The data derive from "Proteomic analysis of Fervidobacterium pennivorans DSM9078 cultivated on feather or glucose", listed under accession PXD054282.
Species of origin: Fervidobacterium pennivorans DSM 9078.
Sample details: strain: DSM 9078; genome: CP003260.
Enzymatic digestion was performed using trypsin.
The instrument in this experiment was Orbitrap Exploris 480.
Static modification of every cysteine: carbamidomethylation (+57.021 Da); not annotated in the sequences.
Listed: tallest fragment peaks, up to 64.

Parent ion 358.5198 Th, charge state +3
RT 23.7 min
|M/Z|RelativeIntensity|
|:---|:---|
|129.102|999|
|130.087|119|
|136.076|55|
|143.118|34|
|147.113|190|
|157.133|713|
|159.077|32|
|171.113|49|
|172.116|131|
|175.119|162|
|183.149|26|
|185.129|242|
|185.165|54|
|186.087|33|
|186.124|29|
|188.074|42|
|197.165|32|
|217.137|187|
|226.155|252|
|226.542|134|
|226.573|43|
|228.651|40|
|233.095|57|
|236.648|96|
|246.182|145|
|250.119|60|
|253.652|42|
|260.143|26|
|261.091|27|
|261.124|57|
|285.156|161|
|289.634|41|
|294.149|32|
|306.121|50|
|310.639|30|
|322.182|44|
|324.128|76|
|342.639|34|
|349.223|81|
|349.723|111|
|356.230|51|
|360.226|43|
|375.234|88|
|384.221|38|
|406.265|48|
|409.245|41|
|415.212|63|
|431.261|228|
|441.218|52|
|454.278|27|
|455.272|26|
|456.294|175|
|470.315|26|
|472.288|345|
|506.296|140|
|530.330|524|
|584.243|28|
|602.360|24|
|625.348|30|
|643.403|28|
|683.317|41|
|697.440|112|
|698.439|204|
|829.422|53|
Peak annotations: 147.11 is y1 +K, 246.18 is y2 +V, 409.25 is y3 +Y, 506.30 is y4 +P, 253.65 is y4++, 322.18 is y5++ +H, 829.42 is y7 +GE, 415.21 is y7++, 129.10 is y1-H2O, 130.09 is y1-NH3, 217.14 is a2, 136.08 is Y immonium
Best match: MIGEHPYVK
Assignment confidence: 90%
Modifications: none; Source protein: AMMECR1 domain-containing protein (Ferpe_1949, H9UEQ5); Protein positions: 1-9; Residues the ladder does not order: M1-I2, G3-E4